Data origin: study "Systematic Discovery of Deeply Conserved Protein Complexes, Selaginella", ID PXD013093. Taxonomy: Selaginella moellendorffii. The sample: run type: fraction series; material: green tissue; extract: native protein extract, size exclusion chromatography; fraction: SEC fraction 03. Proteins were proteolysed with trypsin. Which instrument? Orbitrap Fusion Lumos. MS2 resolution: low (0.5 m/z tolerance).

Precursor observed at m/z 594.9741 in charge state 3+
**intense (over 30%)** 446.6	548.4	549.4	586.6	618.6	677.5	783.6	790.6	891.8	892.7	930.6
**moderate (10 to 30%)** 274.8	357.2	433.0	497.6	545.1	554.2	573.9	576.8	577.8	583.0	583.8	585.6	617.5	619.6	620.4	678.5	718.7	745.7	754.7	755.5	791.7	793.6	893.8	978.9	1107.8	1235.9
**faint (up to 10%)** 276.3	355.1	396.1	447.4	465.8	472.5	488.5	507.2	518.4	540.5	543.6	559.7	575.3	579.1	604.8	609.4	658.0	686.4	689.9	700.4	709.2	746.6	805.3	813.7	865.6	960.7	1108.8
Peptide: FKPYEQVTLEPFER (confidence 99%)
Mods: none
Elemental formula: C84H123N19O24
Intensity explained: 55%
Cleavages seen: 7 of 13
From protein: rRNA 2'-O-methyltransferase fibrillarin (SELMODRAFT_171051, D8RFP8)
Organism: Selaginella moellendorffii
Stretches of unproven order: F1-K2, P3-Q6, P11-E13
Fragment annotation: 274.8 y4++ | 276.3 b2 | 396.1 y6++ | 446.6 y7++ | 488.5 b8-H2O++ | 497.6 b8++ | 518.4 b4-H2O | 545.1 b9-H2O++ | 548.4 y4 | 549.4 y4 13C | 554.2 b9++ | 618.6 b10++ | 658.0 b11-H2O++ | 677.5 y5 | 678.5 y5 13C | 754.7 y12++ | 790.6 y6 | 791.7 y6 13C | 793.6 b6 | 805.3 b13++ | 891.8 y7 | 892.7 b7 | 893.8 b7 13C | 1235.9 b10